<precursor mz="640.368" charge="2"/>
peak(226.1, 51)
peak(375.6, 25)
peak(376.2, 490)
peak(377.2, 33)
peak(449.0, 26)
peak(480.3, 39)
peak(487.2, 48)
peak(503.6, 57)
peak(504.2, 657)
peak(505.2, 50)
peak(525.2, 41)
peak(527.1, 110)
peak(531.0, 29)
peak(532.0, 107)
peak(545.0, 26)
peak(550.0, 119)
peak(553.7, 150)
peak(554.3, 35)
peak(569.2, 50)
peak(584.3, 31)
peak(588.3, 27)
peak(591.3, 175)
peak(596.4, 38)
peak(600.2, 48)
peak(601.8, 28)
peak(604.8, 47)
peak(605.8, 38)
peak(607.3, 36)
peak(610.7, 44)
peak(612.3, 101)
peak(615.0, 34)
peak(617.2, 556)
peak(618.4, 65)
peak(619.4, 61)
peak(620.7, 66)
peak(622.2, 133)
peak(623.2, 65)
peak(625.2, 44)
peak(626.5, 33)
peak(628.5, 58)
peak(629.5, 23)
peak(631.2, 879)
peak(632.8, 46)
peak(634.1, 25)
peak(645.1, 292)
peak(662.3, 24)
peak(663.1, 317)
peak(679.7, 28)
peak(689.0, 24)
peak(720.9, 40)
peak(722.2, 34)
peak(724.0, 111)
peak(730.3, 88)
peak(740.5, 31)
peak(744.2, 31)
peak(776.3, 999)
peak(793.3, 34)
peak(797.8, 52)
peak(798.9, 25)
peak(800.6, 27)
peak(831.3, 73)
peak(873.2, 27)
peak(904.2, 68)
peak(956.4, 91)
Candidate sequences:
- (ac)-MFQTLIQK(tmt), probability 99%
Modified residues: acetylation on the N-terminus and a TMT 6/10/11-plex tag on K8 | Intensity explained: 70% | Backbone bonds with an ion: 6 of 7 | From protein: ATP synthase F(0) complex subunit j, mitochondrial (Atp5mj, P56379) | Organism: Mus musculus | Residues whose order the peaks leave open: F2-Q3
Fragment annotation: 376.2 = y1 | 377.2 = y1 iso1 | 449.0 = b3 | 487.2 = y2-NH3 | 504.2 = y2 | 505.2 = y2 iso1 | 532.0 = b4-H2O | 550.0 = b4 | 553.7 = y7²⁺ | 600.2 = y3-NH3 | 617.2 = y3 | 618.4 = y3 iso1 | 631.2 = precursor-H2O²⁺ | 645.1 = b5-H2O | 663.1 = b5 | 730.3 = y4 | 776.3 = b6 | 831.3 = y5 | 904.2 = b7

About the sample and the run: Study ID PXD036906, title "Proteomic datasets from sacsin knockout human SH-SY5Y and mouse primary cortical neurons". Sampled organism(s): Mus musculus. Proteolysis: trypsin. Acquired with CID fragmentation. Fragments were measured at unit resolution, so match them within 0.5 m/z.